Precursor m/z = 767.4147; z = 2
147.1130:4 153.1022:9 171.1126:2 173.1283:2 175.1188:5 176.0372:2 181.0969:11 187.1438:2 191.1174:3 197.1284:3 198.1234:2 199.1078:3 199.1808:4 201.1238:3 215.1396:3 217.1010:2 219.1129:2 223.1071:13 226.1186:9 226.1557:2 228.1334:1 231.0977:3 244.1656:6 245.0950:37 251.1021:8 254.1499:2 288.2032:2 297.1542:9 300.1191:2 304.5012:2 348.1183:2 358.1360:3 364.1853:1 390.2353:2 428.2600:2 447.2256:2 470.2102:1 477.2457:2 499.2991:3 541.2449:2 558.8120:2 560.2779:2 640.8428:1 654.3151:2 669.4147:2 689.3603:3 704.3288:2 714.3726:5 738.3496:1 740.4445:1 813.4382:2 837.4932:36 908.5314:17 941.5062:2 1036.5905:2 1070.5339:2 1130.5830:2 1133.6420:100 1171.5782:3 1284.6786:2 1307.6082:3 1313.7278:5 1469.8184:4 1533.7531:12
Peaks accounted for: 175.1188 y1+ +R, 428.2600 y4+ +GPV, 499.2991 y5+ +A, 740.4445 y8+ +AGL, 837.4932 y9+ +P, 908.5314 y10+ +A, 1036.5905 y11+ +Q, 1133.6420 y12+ +P, 640.8428 y13++ +M[Oxidation], 254.1499 b3+ +GVP, 558.8120 y12-NH3++, 1313.7278 y14-CH4SO+, 226.1557 a3+, 171.1126 internal-GL, 197.1284 internal-VP, 198.1234 internal-PQ-CO, 217.1010 internal-PM[Oxidation]-CO, 226.1186 internal-PQ, 245.0950 internal-PM[Oxidation], 297.1542 internal-PQA, 470.2102 internal-PM[Oxidation]PQ, 541.2449 internal-PM[Oxidation]PQA
Likeliest peptide: GVPM[Oxidation]PQAPAGLAGPVR (prob. 0.99)
PTMs: oxidation on M4
Elemental formula: C67H112N20O19S
Precursor mass error: +1.0 ppm
Intensity explained: 63%
Backbone bonds with an ion: 9 of 15
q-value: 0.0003
Source protein: Small nuclear ribonucleoprotein-associated proteins B and B' (SNRPB, P14678)
Residues: 117-132
Taxon: Homo sapiens
Termini: one end was not made by the enzyme

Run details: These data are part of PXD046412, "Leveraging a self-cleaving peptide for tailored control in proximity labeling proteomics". Sample organism: Homo sapiens. The sample: material: cells; extract: streptavidin pull-down of biotinylated proteins. Peptides were generated by digestion with trypsin. Acquisition was done on Q Exactive HF. Fragment peaks have been charge-reduced to 1+ wherever their charge could be determined.